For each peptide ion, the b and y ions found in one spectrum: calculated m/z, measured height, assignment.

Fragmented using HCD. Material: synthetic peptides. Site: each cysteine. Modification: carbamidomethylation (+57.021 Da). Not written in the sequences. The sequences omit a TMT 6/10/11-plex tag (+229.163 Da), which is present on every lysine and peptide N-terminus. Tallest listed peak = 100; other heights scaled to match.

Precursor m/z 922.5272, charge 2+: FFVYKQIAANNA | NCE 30
204.098,4 "y2"
318.141,4 "y3"
377.239,36 "b1"
524.307,27 "b2"
623.375,33 "b3"
636.381,55 "b6++"
692.923,76 "b7++"
728.442,100 "b8++"
763.960,68 "b9++"
786.439,14 "b4"
820.982,63 "b10++"
878.003,53 "b11++"
1058.616,7 "y8"
1143.697,12 "b5"
1221.679,16 "y9"
1271.755,8 "b6"
1384.839,9 "b7"
1455.876,7 "b8"
1467.816,11 "y11"

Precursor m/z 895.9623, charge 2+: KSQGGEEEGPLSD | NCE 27
221.077,3 "y2"
431.214,19 "y4"
488.235,17 "y5"
523.306,8 "b6++"
587.428,7 "b1"
587.827,17 "b7++"
617.278,4 "y6"
652.348,49 "b8++"
674.460,2 "b2"
680.859,43 "b9++"
729.385,27 "b10++"
746.320,3 "y7"
785.927,100 "b11++"
802.519,5 "b3"
829.443,67 "b12++"
859.540,2 "b4"
916.562,2 "b5"
989.406,1 "y10"
1045.604,6 "b6"
1174.647,7 "b7"
1204.496,1 "y12"
1303.689,10 "b8"
1360.711,8 "b9"

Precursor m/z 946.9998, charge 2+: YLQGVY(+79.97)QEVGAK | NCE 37
376.276,62 "y1"
393.234,100 "b1"
447.313,23 "y2"
504.334,70 "y3"
506.318,55 "b2"
603.403,32 "y4"
634.376,45 "b3"
691.398,27 "b4"
732.445,11 "y5"
790.466,21 "b5"
860.504,8 "y6"
1033.496,6 "b6"
1103.534,7 "y7"
1161.554,4 "b7"
1202.602,2 "y8"
1259.623,8 "y9"
1290.597,7 "b8"
1389.665,3 "b9"
1446.687,2 "b10"
1500.766,2 "y11"
1517.724,2 "b11"

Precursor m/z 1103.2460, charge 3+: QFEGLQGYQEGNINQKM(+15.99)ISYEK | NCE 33
358.229,71 "b1"
376.276,70 "y1"
505.297,45 "b2"
634.340,100 "b3"
668.382,19 "y3"
686.899,9 "y7++"
691.361,25 "b4"
750.928,10 "y8++"
755.414,54 "y4"
804.445,39 "b5"
807.950,19 "y9++"
864.492,9 "y10++"
868.498,20 "y5"
921.513,4 "y11++"
932.504,48 "b6"
950.024,23 "y12++"
989.525,19 "b7"
1014.545,10 "y13++"
1015.533,14 "y6"
1078.575,7 "y14++"
1147.103,26 "b16++"
1152.589,38 "b8"
1188.617,25 "y16++"
1252.646,7 "y17++"
1320.678,6 "b19++"
1337.699,7 "y19++"
1409.690,10 "b10"
1466.711,7 "b11"
1580.754,4 "b12"

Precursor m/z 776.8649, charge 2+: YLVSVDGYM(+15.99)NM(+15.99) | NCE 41
166.053,27 "y1"
280.096,19 "y2"
393.234,64 "b1"
427.132,5 "y3"
506.318,100 "b2"
605.386,85 "b3"
692.418,83 "b4"
791.486,16 "b5"
906.513,59 "b6"
963.535,75 "b7"
1126.598,9 "b8"

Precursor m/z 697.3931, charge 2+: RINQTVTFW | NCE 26
205.097,38 "y1"
352.166,35 "y2"
371.232,3 "b4++"
386.271,4 "b1"
421.756,15 "b5++"
453.213,8 "y3"
471.290,33 "b6++"
499.355,3 "b2"
521.814,95 "b7++"
595.348,100 "b8++"
613.398,3 "b3"
741.457,7 "b4"
842.505,10 "b5"
941.573,45 "b6"
1042.621,50 "b7"
1189.689,27 "b8"

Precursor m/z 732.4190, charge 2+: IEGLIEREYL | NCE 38
132.102,8 "y1"
295.165,23 "y2"
343.254,69 "b1"
472.297,53 "b2"
520.819,44 "b7++"
529.318,28 "b3"
580.309,41 "y4"
585.340,29 "b8++"
642.402,100 "b4"
666.872,18 "b9++"
709.352,12 "y5"
755.486,81 "b5"
822.436,14 "y6"
884.529,39 "b6"
935.520,4 "y7"
992.541,57 "y8"
1121.584,55 "y9"

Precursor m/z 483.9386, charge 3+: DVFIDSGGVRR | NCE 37
175.119,33 "y1"
215.648,1 "y3++"
244.159,2 "y4++"
272.669,3 "y5++"
316.185,100 "y6++"
331.220,2 "y2"
345.197,27 "b1"
373.699,2 "y7++"
430.241,2 "y8++"
444.266,58 "b2"
487.310,5 "y4"
503.775,5 "y9++"
544.331,4 "y5"
553.309,16 "y10++"
591.334,78 "b3"
631.363,13 "y6"
638.348,6 "b10++"
704.418,10 "b4"
746.390,8 "y7"
819.445,41 "b5"
859.474,2 "y8"
1006.543,2 "y9"
1020.520,3 "b8"
1119.588,2 "b9"